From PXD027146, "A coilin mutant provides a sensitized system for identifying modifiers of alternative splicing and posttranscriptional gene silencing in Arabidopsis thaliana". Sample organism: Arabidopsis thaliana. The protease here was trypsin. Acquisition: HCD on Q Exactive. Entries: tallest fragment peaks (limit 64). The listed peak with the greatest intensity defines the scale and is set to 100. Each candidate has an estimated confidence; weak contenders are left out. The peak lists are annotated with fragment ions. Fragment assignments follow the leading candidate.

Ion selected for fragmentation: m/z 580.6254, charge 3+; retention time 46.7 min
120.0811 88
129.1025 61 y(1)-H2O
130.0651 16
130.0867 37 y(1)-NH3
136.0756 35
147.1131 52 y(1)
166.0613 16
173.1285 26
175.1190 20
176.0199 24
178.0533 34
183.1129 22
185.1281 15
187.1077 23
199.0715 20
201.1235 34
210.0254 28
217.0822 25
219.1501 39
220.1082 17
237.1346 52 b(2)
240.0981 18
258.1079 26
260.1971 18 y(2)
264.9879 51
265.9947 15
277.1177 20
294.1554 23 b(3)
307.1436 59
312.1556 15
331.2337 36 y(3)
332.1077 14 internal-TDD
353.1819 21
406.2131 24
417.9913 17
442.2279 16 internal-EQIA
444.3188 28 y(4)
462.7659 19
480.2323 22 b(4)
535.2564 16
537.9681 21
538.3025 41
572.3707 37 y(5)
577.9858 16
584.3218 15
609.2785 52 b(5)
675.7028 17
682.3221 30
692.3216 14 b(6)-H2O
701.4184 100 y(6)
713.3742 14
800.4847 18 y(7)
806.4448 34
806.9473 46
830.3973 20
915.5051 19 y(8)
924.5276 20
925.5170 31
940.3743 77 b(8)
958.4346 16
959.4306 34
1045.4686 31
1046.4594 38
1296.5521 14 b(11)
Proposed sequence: VHGWETDDVEQIAIK
Chance of being right: 0.99
PTMs: none
Elemental formula: C77H118N20O26
Monoisotopic mass: 1738.8526 Da
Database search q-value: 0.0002
Order not fixed by the main ion series: V1-H2, T6-D7